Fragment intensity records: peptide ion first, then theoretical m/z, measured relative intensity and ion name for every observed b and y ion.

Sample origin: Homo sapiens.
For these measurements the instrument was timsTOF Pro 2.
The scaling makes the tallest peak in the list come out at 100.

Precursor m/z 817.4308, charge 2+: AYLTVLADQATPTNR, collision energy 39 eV
    1399.754 4.9 y13
    1286.670 19.8 y12
    1185.622 44.1 y11
    1147.599 23.8 b11
    1086.554 100.0 y10
    1046.552 36.1 b10
    975.515 48.5 b9
    973.470 97.5 y9
    902.433 37.6 y8
    847.456 20.8 b8
    787.406 53.0 y7
    732.429 41.6 b7
    661.392 24.8 b6
    659.347 51.5 y6
    588.310 32.2 y5
    548.308 22.8 b5
    487.262 54.9 y4
    449.239 49.0 b4
    390.210 21.3 y3
    348.192 65.3 b3
    289.162 22.8 y2
    235.108 28.2 b2

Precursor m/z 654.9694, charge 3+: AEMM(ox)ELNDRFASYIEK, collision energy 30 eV
    946.432 46.8 y15++
    881.911 99.2 y14++
    844.376 43.6 b14++
    816.390 28.2 y13++
    742.873 25.8 y12++
    721.290 8.1 b6
    710.372 56.4 y6
    706.303 36.3 b12++
    621.809 25.8 y10++
    564.788 57.3 y9++
    552.303 18.5 y4
    507.274 100.0 y8++

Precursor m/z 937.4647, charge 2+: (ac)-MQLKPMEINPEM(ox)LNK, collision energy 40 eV
    1331.633 96.5 y11
    1234.581 34.5 y10
    1127.559 47.1 b9
    1103.540 71.2 y9
    1013.516 26.4 b8
    900.432 52.9 b7
    747.371 40.2 y6
    640.349 49.4 b5
    543.296 46.0 b4
    521.275 85.1 y4
    415.201 100.0 b3
    302.117 96.5 b2

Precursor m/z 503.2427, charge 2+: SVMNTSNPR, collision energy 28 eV
    819.378 100.0 y7
    688.337 75.7 y6
    620.271 31.3 b6
    574.294 45.5 y5
    473.247 34.0 y4
    386.215 12.3 y3
    272.172 24.6 y2

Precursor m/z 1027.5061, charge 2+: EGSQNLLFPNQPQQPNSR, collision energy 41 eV
    1165.571 41.5 y10
    1068.518 10.6 y9
    889.441 100.0 b8
    826.417 24.5 y7
    742.373 11.7 b7
    729.364 25.5 y6
    516.205 23.4 b5
    473.247 52.1 y4

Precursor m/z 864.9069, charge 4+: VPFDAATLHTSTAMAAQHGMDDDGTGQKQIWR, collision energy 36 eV
    1192.518 92.0 b23++
    1073.585 56.0 y9
    1072.984 56.0 y19++
    971.945 68.0 y17++
    954.457 100.0 b19++
    952.489 36.0 b9
    915.516 46.7 y7
    872.397 80.0 y15++
    858.494 70.7 y6
    793.388 58.6 b16++
    722.350 64.0 b14++
    656.830 66.7 b13++
    602.341 52.0 y4
    601.298 78.7 b6
    594.810 92.0 y10++
    537.296 90.7 y9++
    530.261 85.4 b5
    459.224 44.0 b4